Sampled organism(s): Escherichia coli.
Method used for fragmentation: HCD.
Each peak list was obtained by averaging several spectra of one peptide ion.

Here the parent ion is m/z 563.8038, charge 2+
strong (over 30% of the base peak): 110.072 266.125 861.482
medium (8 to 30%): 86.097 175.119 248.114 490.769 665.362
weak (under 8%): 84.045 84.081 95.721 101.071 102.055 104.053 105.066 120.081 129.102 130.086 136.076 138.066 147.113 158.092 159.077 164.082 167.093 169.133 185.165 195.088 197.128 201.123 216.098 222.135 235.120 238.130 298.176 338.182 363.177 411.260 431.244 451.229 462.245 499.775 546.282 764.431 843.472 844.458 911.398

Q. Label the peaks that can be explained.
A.
84.045 → immonium E-H2O
86.097 → immonium L/I
101.071 → a2
102.055 → immonium E
110.072 → immonium H
120.081 → immonium F
158.092 → y1-NH3
167.093 → internal-GH-CO
169.133 → internal-PV-CO
175.119 → y1
195.088 → internal-GH
197.128 → internal-PV
201.123 → internal-VT
235.120 → internal-HP
238.130 → a3
248.114 → b3-H2O
266.125 → b3
298.176 → internal-PVT
363.177 → b4
411.260 → internal-PVTL
431.244 → y7++
451.229 → y3
462.245 → b5
490.769 → y8-H2O++
499.775 → y8++
665.362 → y5
764.431 → y6
843.472 → y7-H2O
844.458 → y7-NH3
861.482 → y7

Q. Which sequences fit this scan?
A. AGHPVTLFER 99%

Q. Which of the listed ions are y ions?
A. y1, y3, y5, y6, y7 and y8.